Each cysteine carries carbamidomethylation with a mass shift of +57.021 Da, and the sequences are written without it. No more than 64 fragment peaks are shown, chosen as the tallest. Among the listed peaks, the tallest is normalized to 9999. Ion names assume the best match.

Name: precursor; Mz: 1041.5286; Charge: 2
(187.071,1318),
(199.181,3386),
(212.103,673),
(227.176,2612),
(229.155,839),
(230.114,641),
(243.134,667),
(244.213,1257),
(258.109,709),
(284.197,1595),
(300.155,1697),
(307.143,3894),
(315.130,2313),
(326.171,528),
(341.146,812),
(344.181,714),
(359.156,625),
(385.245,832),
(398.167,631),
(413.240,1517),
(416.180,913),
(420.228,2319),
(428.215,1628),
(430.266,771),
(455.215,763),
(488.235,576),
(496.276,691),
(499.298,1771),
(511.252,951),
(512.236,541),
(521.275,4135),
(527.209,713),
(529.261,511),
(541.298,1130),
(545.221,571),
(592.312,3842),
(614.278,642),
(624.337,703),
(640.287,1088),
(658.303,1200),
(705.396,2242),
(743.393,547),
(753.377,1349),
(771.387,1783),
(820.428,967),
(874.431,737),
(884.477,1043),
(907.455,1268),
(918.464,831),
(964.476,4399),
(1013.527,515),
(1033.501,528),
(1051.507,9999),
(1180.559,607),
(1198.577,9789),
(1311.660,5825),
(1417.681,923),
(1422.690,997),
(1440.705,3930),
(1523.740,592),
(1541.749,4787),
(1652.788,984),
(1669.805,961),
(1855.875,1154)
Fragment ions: 307.143: y2 | 420.228: y3 | 521.275: y4 | 592.312: y5 | 705.396: y6 | 820.428: y7 | 907.455: y8 | 964.476: y9 | 1051.507: y10 | 1198.577: y11 | 1311.660: y12 | 1440.705: y13 | 1541.749: y14 | 1669.805: y15 | 1855.875: y17 | 227.176: b2 | 284.197: b3 | 413.240: b4 | 541.298: b5 | 771.387: b7 | 884.477: b8 | 1033.501: y10-H2O | 1180.559: y11-H2O | 1422.690: y13-H2O | 1523.740: y14-H2O | 1652.788: y15-NH3 | 624.337: b6-H2O | 753.377: b7-H2O | 1013.527: b9-H2O | 199.181: a2 | 385.245: a4 | 743.393: a7 | 187.071: int(GE) | 212.103: int(QT-H2O) | 230.114: int(QT) | 243.134: int(EL) | 258.109: int(EQ) | 300.155: int(LGE) | 315.130: int(GEQ) | 326.171: int(TEL-H2O) | 341.146: int(EQT-H2O) | 344.181: int(TEL) | 359.156: int(EQT) | 416.180: int(GEQT) | 428.215: int(LGEQ)
Best candidate: ILGEQTELFSGSDIATLCK (99%)
Molecular formula: C90H148N22O32S; Calculated mass: 2081.0351 Da; Precursor error: +3.6 ppm; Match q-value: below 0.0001; Measured neutral mass: 2081.043 Da

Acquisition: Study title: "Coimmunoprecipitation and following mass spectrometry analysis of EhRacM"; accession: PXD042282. The sample originates from Entamoeba histolytica HM-1:IMSS. Recorded for this sample: strain: HM-1:IMSS; material: trophozoites; genotype: HA-EhRacM overexpression; treatment: DSP crosslinking; medium: BIS medium; extract: anti-HA co-immunoprecipitation eluate. The proteins were cleaved with trypsin. Data were collected on Orbitrap Fusion Lumos.